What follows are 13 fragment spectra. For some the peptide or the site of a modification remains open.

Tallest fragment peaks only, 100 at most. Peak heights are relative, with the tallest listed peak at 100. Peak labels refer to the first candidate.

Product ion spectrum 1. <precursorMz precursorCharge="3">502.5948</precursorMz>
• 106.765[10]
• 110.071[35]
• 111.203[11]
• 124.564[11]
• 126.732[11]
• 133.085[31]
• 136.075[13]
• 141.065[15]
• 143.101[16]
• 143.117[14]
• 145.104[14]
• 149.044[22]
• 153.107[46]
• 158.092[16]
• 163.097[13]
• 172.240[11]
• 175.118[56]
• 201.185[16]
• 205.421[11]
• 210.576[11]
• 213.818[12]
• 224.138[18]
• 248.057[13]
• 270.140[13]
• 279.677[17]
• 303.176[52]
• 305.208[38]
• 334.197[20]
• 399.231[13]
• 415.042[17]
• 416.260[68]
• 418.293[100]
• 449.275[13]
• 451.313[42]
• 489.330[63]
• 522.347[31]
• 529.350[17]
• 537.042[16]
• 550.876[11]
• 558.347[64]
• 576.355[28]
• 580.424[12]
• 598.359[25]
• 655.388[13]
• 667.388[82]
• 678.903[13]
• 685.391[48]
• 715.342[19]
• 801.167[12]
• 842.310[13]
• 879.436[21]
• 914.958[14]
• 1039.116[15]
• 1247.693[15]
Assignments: y1 = 175.118 | y3 = 303.176 | y4 = 416.260 | y5 = 529.350 | b1 = 418.293 | b2 = 489.330 | b3 = 576.355 | y1-NH3 = 158.092 | y4-NH3 = 399.231 | y6-H3PO4 = 598.359 | y7-H3PO4 = 685.391 | b3-H2O = 558.347 | b6-H3PO4 = 879.436
Suggested sequence: (+304.21)-IASM(+15.99)SS(+79.97)LLGAR (prob. 85%); or (+304.21)-IASM(+15.99)S(+79.97)SLLGAR (prob. 15%)
Elemental formula: C53[13C]7H109N17[15N]O22PS
Calculated mass: 1504.7627 Da
Explained intensity: 42%
Order not shown by the fragments: M4-S6, G9-A10

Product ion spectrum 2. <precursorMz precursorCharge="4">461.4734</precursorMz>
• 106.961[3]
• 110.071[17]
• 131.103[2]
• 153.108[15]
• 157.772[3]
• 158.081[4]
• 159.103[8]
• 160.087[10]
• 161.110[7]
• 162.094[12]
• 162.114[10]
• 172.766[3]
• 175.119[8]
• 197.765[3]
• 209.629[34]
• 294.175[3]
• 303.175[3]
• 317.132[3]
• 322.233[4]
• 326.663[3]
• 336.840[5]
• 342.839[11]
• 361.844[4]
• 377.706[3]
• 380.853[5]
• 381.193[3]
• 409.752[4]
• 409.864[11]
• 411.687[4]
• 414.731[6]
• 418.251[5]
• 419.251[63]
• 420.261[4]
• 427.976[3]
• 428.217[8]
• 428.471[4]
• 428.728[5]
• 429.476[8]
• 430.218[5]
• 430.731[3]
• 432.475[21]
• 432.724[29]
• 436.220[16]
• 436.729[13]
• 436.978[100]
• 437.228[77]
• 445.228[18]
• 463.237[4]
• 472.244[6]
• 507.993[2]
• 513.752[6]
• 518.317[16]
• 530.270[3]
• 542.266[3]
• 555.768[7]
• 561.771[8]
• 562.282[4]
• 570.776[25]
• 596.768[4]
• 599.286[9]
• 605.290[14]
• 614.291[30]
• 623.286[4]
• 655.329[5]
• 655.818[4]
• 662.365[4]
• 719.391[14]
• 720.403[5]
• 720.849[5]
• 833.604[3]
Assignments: y1 = 175.119 | y3 = 418.251 | y3++ = 209.629 | b1 = 419.251 | b2 = 518.317 | b4 = 662.365 | b5 = 719.391 | b6++ = 428.728 | b7++ = 472.244 | b9++ = 605.290 | y4-NH3 = 530.270 | y8-H3PO4++ = 445.228 | y9-H3PO4++ = 513.752 | y10-H3PO4++ = 542.266 | y11-H3PO4++ = 570.776 | y12-H3PO4++ = 614.291 | b7-H2O++ = 463.237 | b9-NH3++ = 596.768 | precursor-H3PO4++++ = 436.978 | H immonium = 110.071 | precursor-H3PO4++++ isotope = 437.228
Suggested sequence: (+304.21)-NVSGGHSVS(+79.97)SESRR (prob. 40%); or (+304.21)-NVSGGHSVSS(+79.97)ESRR (prob. 30%); or (+304.21)-NVSGGHS(+79.97)VSSESRR (prob. 30%)

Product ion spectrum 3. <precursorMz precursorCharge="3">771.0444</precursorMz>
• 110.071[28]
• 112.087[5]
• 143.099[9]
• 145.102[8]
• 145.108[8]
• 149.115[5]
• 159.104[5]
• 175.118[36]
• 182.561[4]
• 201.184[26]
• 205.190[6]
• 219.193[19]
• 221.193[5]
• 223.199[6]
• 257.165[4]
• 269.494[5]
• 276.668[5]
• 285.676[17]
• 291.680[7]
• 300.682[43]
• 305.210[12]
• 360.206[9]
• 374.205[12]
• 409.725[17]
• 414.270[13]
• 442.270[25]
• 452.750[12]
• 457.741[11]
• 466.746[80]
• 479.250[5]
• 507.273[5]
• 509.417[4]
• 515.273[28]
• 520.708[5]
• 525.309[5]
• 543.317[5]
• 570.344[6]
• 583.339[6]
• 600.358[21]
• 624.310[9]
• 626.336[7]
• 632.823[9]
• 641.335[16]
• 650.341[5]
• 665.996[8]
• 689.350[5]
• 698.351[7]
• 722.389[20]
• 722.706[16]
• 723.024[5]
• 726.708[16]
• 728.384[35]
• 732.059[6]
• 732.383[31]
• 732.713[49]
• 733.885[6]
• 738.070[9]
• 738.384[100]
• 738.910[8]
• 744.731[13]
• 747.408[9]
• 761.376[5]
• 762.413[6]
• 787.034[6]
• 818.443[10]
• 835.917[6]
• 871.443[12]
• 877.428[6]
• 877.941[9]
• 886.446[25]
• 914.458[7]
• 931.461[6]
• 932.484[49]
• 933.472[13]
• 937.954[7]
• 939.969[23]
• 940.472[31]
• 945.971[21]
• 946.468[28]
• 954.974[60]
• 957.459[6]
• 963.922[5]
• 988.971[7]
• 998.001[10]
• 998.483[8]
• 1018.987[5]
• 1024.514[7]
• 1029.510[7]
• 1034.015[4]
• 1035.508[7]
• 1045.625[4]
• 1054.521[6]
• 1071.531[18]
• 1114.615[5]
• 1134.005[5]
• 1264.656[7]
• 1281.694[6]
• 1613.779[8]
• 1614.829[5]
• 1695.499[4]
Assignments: y1 = 175.118 | b1 = 442.270 | b2 = 543.317 | b4 = 747.408 | b4++ = 374.205 | b5 = 818.443 | b5++ = 409.725 | b6 = 932.484 | b6++ = 466.746 | b7++ = 515.273 | b12 = 1613.779 | y4-H3PO4++ = 257.165 | y5-H3PO4 = 600.358 | y5-H3PO4++ = 300.682 | y9-H3PO4 = 1071.531 | y11-H3PO4++ = 641.335 | y12-H3PO4++ = 698.351 | y15-H3PO4++ = 835.917 | y16-H3PO4++ = 886.446 | b2-H2O = 525.309 | b6-H2O++ = 457.741 | precursor-H3PO4+++ = 738.384 | H immonium = 110.071 | R-NH3 immonium = 112.087 | intact tag = 305.210
Suggested sequence: (+304.21)-HTGFANPLNNQDSS(+79.97)LRR (prob. 80%); or (+304.21)-HTGFANPLNNQDS(+79.97)SLRR (prob. 20%)

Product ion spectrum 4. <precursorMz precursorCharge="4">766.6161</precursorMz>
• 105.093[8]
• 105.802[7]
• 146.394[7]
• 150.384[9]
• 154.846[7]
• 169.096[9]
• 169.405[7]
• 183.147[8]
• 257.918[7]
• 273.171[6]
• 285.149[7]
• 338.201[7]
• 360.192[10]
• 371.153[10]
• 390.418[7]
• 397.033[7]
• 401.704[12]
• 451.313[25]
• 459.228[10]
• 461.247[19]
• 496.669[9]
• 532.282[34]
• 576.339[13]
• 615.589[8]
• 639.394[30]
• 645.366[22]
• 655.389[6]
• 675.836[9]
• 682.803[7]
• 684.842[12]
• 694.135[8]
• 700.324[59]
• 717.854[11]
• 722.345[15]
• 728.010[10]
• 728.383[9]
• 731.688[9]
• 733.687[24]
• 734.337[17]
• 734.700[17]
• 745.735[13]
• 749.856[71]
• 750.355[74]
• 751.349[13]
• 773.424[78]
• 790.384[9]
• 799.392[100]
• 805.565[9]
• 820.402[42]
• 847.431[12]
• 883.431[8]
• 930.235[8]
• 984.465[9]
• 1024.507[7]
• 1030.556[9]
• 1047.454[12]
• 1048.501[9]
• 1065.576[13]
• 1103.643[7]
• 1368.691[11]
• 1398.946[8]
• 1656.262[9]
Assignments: y5 = 461.247 | y6 = 532.282 | y7 = 645.366 | y9 = 773.424 | b2 = 576.339 | b9++ = 700.324 | b10++ = 749.856 | b11++ = 799.392 | b13++ = 883.431 | b15++ = 984.465 | y16-H3PO4 = 1368.691 | y16-H3PO4++ = 684.842 | b11-H2O++ = 790.384 | internal-PA = 169.096 | internal-PASD = 371.153 | b10++ isotope = 750.355
Suggested sequence: (+304.21)-RDPATYM(+15.99)EDVVPASDGS(+79.97)VGALATGGAR (prob. 75%); or (+304.21)-RDPATYM(+15.99)EDVVPAS(+79.97)DGSVGALATGGAR (prob. 15%)

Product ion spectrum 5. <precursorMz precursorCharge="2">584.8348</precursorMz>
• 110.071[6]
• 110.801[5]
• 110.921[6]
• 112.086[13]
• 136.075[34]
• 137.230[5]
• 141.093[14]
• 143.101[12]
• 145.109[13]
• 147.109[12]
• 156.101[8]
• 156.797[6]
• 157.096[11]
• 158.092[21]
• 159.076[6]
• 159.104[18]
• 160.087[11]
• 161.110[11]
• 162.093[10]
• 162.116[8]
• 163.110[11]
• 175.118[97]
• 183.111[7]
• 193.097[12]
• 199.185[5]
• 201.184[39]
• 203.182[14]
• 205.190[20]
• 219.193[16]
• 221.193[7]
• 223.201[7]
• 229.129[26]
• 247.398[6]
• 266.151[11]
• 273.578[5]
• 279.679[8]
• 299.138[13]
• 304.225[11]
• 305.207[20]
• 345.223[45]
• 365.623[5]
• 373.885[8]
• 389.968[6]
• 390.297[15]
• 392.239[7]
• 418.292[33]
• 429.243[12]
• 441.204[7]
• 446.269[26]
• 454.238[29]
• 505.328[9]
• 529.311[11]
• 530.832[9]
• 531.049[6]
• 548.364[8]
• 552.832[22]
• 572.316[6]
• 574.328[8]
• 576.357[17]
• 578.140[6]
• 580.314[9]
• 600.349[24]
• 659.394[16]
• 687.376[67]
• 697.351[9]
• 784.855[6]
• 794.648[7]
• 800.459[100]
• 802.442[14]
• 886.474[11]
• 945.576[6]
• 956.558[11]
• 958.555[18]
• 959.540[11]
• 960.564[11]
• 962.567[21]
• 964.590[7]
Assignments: y1 = 175.118 | y3 = 345.223 | y4 = 446.269 | b1 = 418.292 | b2 = 505.328 | b3 = 576.357 | y1-NH3 = 158.092 | y2-NH3 = 229.129 | y4-NH3 = 429.243 | y7-CH4SO = 687.376 | b4-CH4SO = 659.394 | a1 = 390.297 | a3 = 548.364 | precursor-CH4SO++ = 552.832 | R-NH3 immonium = 112.086
Suggested sequence: (+304.21)-ISAM(+15.99)TVAR (prob. 98%)
Elemental formula: C42[13C]7H89N14[15N]O15S
Calculated mass: 1167.6588 Da
Explained intensity: 35%
Order not shown by the fragments: V6-A7

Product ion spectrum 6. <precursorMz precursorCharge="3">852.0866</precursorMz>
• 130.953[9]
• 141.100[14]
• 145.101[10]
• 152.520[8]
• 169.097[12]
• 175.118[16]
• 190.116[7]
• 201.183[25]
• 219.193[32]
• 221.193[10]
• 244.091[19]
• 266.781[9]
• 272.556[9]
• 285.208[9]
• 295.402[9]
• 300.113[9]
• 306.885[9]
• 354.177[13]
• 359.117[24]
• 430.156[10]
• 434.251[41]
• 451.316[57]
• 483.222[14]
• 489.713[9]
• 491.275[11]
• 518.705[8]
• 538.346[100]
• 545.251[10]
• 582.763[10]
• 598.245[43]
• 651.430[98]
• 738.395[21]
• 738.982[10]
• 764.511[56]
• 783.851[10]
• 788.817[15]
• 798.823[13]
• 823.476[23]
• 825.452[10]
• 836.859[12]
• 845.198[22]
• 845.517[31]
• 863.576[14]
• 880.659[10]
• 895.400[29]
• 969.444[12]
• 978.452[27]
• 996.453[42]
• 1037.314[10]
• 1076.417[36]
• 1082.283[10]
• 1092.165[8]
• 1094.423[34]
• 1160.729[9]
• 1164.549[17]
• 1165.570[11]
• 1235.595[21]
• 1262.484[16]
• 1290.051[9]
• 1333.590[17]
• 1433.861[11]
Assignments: y1 = 451.316 | y2 = 538.346 | y3 = 651.430 | y4 = 764.511 | y5 = 863.576 | b1 = 434.251 | b2 = 491.275 | b7 = 1094.423 | b6-H3PO4 = 895.400 | b7-H3PO4 = 996.453 | b7-H2O = 1076.417 | b9-H3PO4 = 1164.549 | internal-PA-CO = 141.100 | internal-PA = 169.097 | internal-NE = 244.091 | internal-PAAN = 354.177 | internal-NED = 359.117 | internal-ANED = 430.156 | internal-PAANED = 598.245
Suggested sequence: (+304.21)-EGYGS(+79.97)DTPAANEDVILSK(+304.21) (prob. 95%)
Elemental formula: C93[13C]14H173N26[15N]2O41P
Calculated mass: 2553.2461 Da
Explained intensity: 54%
Order not shown by the fragments: Y3-T7, P8-D13

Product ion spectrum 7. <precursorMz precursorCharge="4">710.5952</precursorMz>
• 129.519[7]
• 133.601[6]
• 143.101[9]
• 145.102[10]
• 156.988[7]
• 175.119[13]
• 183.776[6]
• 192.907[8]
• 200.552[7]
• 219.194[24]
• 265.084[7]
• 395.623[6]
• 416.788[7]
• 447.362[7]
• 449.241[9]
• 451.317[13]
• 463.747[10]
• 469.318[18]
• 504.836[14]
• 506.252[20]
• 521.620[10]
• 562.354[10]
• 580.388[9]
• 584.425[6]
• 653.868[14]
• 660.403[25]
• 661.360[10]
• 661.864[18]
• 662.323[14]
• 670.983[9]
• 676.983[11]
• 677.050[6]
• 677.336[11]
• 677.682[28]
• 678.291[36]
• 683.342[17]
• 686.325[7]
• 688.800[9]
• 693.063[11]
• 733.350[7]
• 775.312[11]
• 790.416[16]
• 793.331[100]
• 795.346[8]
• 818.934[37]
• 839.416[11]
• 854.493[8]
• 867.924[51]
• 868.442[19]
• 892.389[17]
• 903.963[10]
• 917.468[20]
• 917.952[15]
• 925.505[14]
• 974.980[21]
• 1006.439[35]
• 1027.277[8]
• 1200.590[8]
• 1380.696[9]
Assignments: y1 = 175.119 | y4 = 506.252 | y7 = 793.331 | y8 = 892.389 | y9 = 1006.439 | b3++ = 469.318 | b4++ = 504.836 | b5++ = 562.354 | b10++ = 839.416 | b11++ = 867.924 | b12++ = 917.468 | y7-H2O = 775.312 | b10-H3PO4++ = 790.416 | b11-H3PO4++ = 818.934 | b13-H3PO4++ = 925.505
Suggested sequence: (+304.21)-SLK(+304.21)ADS(+79.97)NTGDGVNVDGDTTER (prob. 60%); or (+304.21)-SLK(+304.21)ADSNT(+79.97)GDGVNVDGDTTER (prob. 40%)

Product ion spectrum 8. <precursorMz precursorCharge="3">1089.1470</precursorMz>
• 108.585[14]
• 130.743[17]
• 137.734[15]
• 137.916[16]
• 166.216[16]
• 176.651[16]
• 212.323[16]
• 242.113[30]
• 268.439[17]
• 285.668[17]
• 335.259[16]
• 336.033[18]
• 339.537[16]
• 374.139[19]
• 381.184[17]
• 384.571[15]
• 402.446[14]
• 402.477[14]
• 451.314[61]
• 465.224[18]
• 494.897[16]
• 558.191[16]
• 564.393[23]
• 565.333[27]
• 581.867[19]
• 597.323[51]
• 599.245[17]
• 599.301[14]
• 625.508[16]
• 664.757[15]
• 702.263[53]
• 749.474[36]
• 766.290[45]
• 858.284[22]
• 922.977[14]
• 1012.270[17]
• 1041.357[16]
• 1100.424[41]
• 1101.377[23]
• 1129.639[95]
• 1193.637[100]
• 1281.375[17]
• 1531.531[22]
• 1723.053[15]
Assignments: y1 = 451.314 | y2 = 564.393 | y4 = 749.474 | y8 = 1193.637 | y8++ = 597.323 | y8-CH4SO = 1129.639 | b7-H3PO4 = 858.284 | b12-H3PO4++ = 702.263 | b14-H3PO4++ = 766.290
Suggested sequence: (+42.01)-S(+79.97)DSEDYHIESTDAGASATIPM(+15.99)EAGQIK(+304.21) (prob. 55%); or (+42.01)-SDS(+79.97)EDYHIESTDAGASATIPM(+15.99)EAGQIK(+304.21) (prob. 25%)

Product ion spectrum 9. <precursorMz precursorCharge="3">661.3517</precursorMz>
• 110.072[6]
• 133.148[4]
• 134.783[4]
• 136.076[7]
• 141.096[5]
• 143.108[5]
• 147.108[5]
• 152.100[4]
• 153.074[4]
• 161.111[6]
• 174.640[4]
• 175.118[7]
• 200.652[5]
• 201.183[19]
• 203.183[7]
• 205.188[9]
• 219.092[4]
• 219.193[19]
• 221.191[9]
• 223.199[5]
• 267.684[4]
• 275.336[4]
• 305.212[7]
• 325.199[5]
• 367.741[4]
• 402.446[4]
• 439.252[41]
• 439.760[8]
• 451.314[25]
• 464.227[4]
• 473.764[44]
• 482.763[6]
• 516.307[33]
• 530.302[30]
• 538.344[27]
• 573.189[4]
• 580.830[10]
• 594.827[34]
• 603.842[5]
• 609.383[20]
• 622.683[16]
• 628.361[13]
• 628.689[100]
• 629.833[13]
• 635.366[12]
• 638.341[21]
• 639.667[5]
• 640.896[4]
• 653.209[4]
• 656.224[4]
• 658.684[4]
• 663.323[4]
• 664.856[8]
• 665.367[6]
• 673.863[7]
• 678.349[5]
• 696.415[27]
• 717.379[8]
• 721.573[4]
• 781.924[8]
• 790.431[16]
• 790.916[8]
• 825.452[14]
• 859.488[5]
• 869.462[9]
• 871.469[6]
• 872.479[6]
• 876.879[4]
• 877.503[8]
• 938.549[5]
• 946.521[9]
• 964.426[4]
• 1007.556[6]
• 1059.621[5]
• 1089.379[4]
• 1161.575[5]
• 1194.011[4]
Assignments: y1 = 451.314 | y2 = 538.344 | y3 = 609.383 | y4 = 696.415 | y5 = 825.452 | y6 = 938.549 | b3++ = 325.199 | b5 = 877.503 | b5++ = 439.252 | y7-H3PO4 = 1007.556 | b5-H2O = 859.488 | b6-H3PO4 = 946.521 | b6-H3PO4++ = 473.764 | b7-H3PO4 = 1059.621 | b7-H3PO4++ = 530.302 | b8-H3PO4++ = 594.827 | b9-H3PO4++ = 638.341 | b10-H3PO4++ = 673.863 | b11-H3PO4++ = 717.379 | precursor-H3PO4+++ = 628.689 | intact tag = 305.212
Suggested sequence: (+304.21)-RTSLDS(+79.97)LESASK(+304.21) (prob. 99%)
Elemental formula: C66[13C]14H141N22[15N]2O31P
Calculated mass: 1981.0343 Da
Explained intensity: 53%
Order not shown by the fragments: R1-S3, L4-D5

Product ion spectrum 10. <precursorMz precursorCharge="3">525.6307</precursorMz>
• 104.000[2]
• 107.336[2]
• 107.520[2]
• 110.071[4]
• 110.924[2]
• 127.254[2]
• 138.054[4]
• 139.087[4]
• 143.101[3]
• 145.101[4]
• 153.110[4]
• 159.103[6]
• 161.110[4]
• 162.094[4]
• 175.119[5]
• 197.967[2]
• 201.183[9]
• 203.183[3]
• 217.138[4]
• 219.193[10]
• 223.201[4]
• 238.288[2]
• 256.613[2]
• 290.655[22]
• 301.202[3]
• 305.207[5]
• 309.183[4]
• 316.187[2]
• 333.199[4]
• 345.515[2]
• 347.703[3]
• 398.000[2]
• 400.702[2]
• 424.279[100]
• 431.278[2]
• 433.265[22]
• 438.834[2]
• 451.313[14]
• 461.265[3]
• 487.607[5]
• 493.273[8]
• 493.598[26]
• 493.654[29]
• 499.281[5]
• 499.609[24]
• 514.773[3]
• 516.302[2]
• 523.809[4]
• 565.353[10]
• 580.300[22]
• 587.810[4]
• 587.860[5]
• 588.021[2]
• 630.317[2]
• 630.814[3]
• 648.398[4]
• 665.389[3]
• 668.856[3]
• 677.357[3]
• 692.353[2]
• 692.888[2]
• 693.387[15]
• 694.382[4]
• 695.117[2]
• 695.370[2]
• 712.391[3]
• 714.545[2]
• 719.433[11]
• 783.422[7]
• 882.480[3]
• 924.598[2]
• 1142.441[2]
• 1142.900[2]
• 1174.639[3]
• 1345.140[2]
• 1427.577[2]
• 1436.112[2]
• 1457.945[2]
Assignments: y1 = 451.313 | y2 = 565.353 | y3 = 712.391 | y4 = 783.422 | y5 = 882.480 | b1 = 433.265 | b2 = 580.300 | b3 = 693.387 | y3-H2O = 694.382 | y3-NH3 = 695.370 | b2-CH4SO = 516.302 | a3 = 665.389 | intact tag = 305.207
Suggested sequence: (+304.21)-QM(+15.99)IVAM(+15.99)NK(+304.21) (prob. 99%)
Elemental formula: C53[13C]14H119N17[15N]2O19S2
Calculated mass: 1573.8781 Da
Explained intensity: 22%
Order not shown by the fragments: none

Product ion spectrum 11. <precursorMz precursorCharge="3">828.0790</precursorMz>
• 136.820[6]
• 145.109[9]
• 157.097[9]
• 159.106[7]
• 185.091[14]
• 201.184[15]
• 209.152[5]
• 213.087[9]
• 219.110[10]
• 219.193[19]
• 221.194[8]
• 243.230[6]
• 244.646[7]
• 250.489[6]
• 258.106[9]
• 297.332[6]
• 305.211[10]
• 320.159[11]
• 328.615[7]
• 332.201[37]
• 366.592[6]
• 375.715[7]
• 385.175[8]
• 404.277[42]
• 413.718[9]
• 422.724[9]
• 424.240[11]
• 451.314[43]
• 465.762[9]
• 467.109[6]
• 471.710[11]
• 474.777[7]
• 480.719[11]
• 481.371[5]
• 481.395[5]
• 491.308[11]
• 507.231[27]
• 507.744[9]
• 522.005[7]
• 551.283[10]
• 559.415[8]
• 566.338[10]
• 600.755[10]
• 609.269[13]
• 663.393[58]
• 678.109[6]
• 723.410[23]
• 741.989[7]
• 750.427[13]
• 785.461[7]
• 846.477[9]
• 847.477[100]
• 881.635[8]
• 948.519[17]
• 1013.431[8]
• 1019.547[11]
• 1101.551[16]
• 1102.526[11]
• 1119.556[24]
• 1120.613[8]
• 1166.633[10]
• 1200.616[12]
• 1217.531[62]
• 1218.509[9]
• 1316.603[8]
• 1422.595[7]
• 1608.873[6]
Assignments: y1 = 451.314 | y2 = 566.338 | y3 = 663.393 | y3++ = 332.201 | y4 = 750.427 | y4++ = 375.715 | y5 = 847.477 | y5++ = 424.240 | y6 = 948.519 | y7 = 1019.547 | y8 = 1166.633 | b1 = 404.277 | b2 = 491.308 | b9 = 1217.531 | b10 = 1316.603 | y6-H2O++ = 465.762 | b9-H3PO4 = 1119.556 | internal-PS-CO = 157.097 | internal-PS = 185.091 | internal-PD = 213.087 | internal-FA = 219.110 | internal-AAD = 258.106 | internal-FAT = 320.159 | intact tag = 305.211
Suggested sequence: (+304.21)-VSS(+79.97)TNSAADVFATPSPDK(+304.21) (prob. 45%); or (+304.21)-VSSTNS(+79.97)AADVFATPSPDK(+304.21) (prob. 25%); or (+304.21)-VSST(+79.97)NSAADVFATPSPDK(+304.21) (prob. 25%)

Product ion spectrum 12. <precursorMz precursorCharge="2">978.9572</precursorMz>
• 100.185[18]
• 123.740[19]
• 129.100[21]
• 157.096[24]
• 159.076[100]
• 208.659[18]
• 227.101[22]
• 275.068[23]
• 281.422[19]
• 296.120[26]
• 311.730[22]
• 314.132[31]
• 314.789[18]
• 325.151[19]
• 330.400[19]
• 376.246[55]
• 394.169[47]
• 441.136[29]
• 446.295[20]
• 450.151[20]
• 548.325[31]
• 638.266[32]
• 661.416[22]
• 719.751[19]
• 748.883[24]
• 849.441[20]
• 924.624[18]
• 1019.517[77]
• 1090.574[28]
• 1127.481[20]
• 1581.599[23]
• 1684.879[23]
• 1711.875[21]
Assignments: y4 = 441.136 | b1 = 376.246 | b3 = 548.325 | b4 = 661.416 | b7 = 1019.517 | b8 = 1090.574 | y2-H3PO4 = 159.076 | internal-PES-H2O = 296.120 | internal-PES = 314.132
Suggested sequence: (+304.21)-ATALDQDALPESPSS(+79.97)A (prob. 55%); or (+304.21)-ATALDQDALPES(+79.97)PSSA (prob. 20%); or (+304.21)-ATALDQDALPESPS(+79.97)SA (prob. 10%)

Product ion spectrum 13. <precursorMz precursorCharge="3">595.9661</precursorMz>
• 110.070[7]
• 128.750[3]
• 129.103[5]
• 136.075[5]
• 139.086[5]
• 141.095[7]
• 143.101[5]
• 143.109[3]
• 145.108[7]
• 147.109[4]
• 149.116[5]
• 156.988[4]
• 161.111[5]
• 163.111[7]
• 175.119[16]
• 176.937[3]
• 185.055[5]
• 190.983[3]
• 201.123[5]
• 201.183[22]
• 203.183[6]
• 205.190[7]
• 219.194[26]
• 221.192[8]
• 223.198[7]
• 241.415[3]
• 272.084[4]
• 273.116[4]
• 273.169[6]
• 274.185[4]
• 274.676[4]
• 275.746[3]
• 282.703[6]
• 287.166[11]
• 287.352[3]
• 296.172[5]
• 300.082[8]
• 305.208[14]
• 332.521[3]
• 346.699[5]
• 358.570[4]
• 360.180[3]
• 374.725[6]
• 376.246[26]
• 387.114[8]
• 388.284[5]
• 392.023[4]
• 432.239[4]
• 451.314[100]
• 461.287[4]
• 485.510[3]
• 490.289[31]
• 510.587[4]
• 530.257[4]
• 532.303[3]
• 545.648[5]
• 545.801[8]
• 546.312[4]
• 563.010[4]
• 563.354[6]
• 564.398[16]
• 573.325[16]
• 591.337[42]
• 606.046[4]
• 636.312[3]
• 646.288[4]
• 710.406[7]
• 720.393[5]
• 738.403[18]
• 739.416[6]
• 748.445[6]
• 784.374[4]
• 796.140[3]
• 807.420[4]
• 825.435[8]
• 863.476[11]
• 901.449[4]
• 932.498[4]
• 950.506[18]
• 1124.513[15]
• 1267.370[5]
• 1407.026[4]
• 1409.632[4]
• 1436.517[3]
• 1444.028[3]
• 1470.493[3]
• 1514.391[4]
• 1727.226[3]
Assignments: y1 = 451.314 | y2 = 564.398 | y2++ = 282.703 | b1 = 376.246 | b2 = 490.289 | b3 = 591.337 | b4 = 738.403 | b5 = 825.435 | y4-H3PO4 = 748.445 | y4-H3PO4++ = 374.725 | y5-H3PO4 = 863.476 | y5-H3PO4++ = 432.239 | y6-H3PO4 = 950.506 | b3-H2O = 573.325 | b4-H2O = 720.393 | b5-H2O = 807.420 | b8-H3PO4 = 1124.513 | a4 = 710.406 | intact tag = 305.208
Suggested sequence: (+304.21)-ANTFSDS(+79.97)DIK(+304.21) (prob. 99%)
Elemental formula: C60[13C]14H121N18[15N]2O28P
Calculated mass: 1784.8807 Da
Explained intensity: 49%
Order not shown by the fragments: D6-D8

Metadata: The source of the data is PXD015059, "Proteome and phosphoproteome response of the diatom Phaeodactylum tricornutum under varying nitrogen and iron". The material is from Phaeodactylum tricornutum. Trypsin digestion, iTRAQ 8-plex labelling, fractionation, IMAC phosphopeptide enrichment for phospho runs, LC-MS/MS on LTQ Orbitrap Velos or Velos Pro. Enzyme used for proteolysis: trypsin. The measurements were made on LTQ Orbitrap Velos.